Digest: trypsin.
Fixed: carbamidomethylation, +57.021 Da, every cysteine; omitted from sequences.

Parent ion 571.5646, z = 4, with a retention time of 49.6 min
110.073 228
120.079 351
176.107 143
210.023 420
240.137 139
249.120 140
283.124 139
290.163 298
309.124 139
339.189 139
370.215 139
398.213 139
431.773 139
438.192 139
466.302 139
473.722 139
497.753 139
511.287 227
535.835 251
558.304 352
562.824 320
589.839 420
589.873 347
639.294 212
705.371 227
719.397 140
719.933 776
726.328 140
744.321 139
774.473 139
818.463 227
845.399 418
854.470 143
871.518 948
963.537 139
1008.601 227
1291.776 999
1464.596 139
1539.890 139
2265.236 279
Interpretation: EKVNGESTFIGIHPSNVILTK, 90%
Modifications: none
Precursor error: +1.0 ppm
Intensity explained: 49%
Cleavages seen: 7 of 20
Measured neutral mass: 2282.229 Da
Ions assigned: [(110.073, "H immonium"), (120.079, "F immonium"), (240.137, "b2-H2O+"), (511.287, "int(PSNVI)"), (589.839, "y11++"), (719.933, "y13++"), (726.328, "b7-H2O+"), (774.473, "y7+"), (845.399, "b8+"), (871.518, "y8+"), (1008.601, "y9+"), (1291.776, "y12+"), (1539.890, "y14+")]